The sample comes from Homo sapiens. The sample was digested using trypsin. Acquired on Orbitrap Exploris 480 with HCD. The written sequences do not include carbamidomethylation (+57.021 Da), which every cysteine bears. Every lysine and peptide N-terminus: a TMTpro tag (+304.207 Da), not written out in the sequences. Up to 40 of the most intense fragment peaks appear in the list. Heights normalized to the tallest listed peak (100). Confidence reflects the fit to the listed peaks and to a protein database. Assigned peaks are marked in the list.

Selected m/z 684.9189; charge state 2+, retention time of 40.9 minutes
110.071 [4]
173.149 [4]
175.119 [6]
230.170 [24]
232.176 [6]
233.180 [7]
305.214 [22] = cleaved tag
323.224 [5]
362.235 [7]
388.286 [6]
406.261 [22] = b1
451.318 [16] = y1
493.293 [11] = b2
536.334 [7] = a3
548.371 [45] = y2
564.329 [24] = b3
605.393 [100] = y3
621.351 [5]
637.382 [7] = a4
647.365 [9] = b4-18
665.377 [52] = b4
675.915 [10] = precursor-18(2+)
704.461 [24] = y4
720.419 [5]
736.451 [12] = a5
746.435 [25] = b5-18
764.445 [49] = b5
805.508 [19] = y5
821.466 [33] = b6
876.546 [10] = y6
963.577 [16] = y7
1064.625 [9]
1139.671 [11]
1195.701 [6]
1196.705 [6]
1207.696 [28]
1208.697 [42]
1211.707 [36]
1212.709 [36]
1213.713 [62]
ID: TSATVGPK
Confidence: secure, 99%
Elemental formula: C48[13C]14H107N11[15N]4O18
Backbone bonds with an ion: 7 of 7
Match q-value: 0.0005
Species: Homo sapiens
Neutral mass: 1367.823 Da
Order taken from the database: none